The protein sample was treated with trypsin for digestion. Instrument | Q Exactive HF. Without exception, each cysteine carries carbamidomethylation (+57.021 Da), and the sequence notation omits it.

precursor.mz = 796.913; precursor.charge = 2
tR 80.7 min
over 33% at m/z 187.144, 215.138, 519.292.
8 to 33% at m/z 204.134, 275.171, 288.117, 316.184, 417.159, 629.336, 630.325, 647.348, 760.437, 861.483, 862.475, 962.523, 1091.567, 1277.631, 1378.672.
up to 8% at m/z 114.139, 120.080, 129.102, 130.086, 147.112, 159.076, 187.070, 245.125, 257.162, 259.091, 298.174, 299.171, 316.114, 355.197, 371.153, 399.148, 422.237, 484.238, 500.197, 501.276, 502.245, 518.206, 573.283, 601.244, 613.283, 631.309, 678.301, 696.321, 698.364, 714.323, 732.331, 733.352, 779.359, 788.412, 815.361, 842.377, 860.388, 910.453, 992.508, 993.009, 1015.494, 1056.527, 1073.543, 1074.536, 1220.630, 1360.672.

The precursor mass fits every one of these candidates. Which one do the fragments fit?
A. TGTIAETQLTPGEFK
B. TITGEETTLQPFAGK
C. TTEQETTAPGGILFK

TITGEETTLQPFAGK, choice B. Ion types: b and y; matched: 4 for A, 18 for B and 1 for C.

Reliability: 99%
Matched peaks: F immonium (120.080); y1-H2O (129.102); y1-NH3 (130.086); y1 (147.112); internal TG (159.076); internal GE (187.070); a2 (187.144); y2 (204.134); b2 (215.138); internal PF (245.125); y3-H2O (257.162); internal EE (259.091); y3 (275.171); internal TGE (288.117); b3-H2O (298.174); internal GEE (316.114); b3 (316.184); b4-H2O (355.197); internal TGEE (417.159); y4 (422.237); b5-H2O (484.238); b5 (502.245); y5 (519.292); b6-H2O (613.283); y6-NH3 (630.325); y6 (647.348); b7-H2O (714.323); b7 (732.331); y7 (760.437); y8 (861.483); y9 (962.523); b10-H2O (1056.527); y10-H2O (1073.543); b10 (1074.536); y10 (1091.567); y11 (1220.630); y12 (1277.631); y13-H2O (1360.672); y13 (1378.672)